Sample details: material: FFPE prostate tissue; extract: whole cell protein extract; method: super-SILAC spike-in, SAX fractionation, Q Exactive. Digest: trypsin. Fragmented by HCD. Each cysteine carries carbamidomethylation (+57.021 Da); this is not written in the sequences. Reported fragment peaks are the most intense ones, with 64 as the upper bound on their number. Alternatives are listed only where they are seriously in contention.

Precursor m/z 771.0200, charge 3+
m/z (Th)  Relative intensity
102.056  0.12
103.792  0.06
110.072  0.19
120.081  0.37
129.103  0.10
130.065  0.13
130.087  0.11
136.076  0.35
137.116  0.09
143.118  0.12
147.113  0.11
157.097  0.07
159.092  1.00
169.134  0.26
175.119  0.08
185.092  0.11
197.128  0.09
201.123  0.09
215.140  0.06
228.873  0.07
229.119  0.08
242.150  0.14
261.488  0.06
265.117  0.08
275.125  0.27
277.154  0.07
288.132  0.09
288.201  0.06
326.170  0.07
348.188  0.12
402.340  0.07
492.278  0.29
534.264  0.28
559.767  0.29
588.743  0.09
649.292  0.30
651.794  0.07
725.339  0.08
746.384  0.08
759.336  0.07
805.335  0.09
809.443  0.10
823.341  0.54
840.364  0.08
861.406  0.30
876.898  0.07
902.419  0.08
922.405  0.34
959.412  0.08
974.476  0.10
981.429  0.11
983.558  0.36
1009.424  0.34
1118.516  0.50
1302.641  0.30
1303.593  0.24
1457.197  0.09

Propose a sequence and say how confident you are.
HHEGFTNWPSPVSWN[Deamidated]WNSK
Estimated probability: 99%

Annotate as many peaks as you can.
159.092 is imm W | 823.341 is b7+ | 1118.516 is y9+ | 120.081 is imm F | 1009.424 is b8+ | 922.405 is y7+ | 649.292 is y5+ | 559.767 is y9++ | 534.264 is y4+ | 275.125 is b2+ | 169.134 is int. PV-CO | 110.072 is imm H | 102.056 is imm E | 348.188 is y3+ | 147.113 is y1+ | 981.429 is a8+ | 130.087 is y1-NH3+ | 185.092 is int. PS | 129.103 is y1-H2O+ | 197.128 is int. PV | 805.335 is b7-H2O+ | 588.743 is b10-NH3++ | 157.097 is int. PS-CO

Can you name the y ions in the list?
y1, y3, y4, y5, y7 and y9.

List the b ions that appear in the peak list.
b2, b7 and b8.